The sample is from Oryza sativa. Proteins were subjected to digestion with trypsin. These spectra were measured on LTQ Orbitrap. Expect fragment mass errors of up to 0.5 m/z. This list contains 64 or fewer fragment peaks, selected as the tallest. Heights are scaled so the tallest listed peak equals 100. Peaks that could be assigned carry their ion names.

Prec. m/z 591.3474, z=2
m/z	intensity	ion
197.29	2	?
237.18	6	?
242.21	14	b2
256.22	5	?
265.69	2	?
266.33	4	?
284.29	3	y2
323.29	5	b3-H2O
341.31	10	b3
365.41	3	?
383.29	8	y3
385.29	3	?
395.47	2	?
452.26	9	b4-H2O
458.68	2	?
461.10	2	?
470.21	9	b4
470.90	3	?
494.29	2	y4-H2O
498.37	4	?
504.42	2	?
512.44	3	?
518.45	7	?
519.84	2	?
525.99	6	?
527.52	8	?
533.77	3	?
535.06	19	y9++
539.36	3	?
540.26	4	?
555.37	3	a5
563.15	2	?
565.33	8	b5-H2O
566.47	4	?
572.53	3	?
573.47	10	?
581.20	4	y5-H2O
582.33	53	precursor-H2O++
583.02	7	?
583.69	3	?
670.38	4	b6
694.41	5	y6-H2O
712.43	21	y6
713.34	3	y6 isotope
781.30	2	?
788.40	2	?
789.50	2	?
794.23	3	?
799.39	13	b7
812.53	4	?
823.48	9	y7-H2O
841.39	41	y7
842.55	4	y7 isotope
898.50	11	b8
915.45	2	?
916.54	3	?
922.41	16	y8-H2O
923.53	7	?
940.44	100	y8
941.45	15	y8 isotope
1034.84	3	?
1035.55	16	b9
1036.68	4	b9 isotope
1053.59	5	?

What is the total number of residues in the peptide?
Residue count: 10.

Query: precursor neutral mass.
Using (m/z − 1.00728) × 2, the mass is 1180.680 Da.

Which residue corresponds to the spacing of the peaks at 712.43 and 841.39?
With a residue mass of 129.04, glutamate (E) matches the gap of 128.96.

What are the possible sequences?
1) LKVEISEVHK: 0.99

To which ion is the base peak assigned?
The ion at m/z 940.44 is y8, corresponding to the last 8 residues (VEISEVHK), charge 1+.